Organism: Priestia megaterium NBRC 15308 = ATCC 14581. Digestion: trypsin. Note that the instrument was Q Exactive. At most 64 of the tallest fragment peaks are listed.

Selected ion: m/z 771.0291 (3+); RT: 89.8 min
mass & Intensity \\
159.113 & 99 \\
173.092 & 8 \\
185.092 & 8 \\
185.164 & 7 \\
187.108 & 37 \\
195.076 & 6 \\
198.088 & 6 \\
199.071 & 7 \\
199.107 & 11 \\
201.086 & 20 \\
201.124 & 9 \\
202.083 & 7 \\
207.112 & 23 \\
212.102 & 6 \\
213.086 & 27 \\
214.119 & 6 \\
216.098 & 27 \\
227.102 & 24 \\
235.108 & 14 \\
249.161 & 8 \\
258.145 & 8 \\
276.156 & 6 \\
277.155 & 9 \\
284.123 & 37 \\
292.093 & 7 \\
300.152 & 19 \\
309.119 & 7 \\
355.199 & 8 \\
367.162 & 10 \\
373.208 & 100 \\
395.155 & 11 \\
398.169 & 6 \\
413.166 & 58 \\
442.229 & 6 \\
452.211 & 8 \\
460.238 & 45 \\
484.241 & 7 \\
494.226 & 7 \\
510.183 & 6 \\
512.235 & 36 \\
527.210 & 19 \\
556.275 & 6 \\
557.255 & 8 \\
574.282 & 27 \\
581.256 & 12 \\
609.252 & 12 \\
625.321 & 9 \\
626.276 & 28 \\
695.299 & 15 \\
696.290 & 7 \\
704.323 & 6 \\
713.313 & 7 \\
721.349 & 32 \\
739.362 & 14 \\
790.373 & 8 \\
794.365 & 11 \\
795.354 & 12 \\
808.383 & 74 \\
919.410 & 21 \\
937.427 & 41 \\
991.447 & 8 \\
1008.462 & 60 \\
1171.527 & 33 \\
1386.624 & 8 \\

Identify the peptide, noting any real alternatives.
SVNPDAEVISQYAESFNSPEK (99%)

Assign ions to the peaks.
* 373.21 = y3
* 159.11 = a2
* 808.38 = y7
* 1008.46 = y9
* 413.17 = int. PDAE
* 460.24 = y4
* 937.43 = y8
* 187.11 = b2
* 284.12 = b3-NH3
* 512.24 = int. PDAEV
* 1171.53 = y10
* 721.35 = y6
* 213.09 = int. PD
* 216.10 = int. SQ
* 574.28 = y5
* 227.10 = int. PE
* 207.11 = int. YA-CO
* 919.41 = y8-H2O
* 201.09 = int. AE
* 695.30 = b7-H2O
* 235.11 = int. YA
* 795.35 = b8-NH3
* 794.37 = b8-H2O
* 199.11 = int. PE-CO
* 201.12 = int. IS
* 625.32 = int. PDAEVI
* 258.15 = y2-H2O
* 185.09 = int. SP
* 790.37 = y7-H2O
* 991.45 = y9-NH3
* 355.20 = y3-H2O
* 1386.62 = y12
* 173.09 = int. AE-CO
* 557.26 = y5-NH3
* 696.29 = b7-NH3
* 202.08 = int. NS
* 713.31 = b7
* 704.32 = y6-NH3
* 442.23 = y4-H2O
* 556.28 = y5-H2O
* 212.10 = int. NP
* 276.16 = y2
* 398.17 = int. NPDA
* 198.09 = int. SQ-H2O
* 214.12 = int. VN

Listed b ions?
b2 and b7.

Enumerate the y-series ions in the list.
y2, y3, y4, y5, y6, y7, y8, y9, y10 and y12.

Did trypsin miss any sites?
The peptide contains none.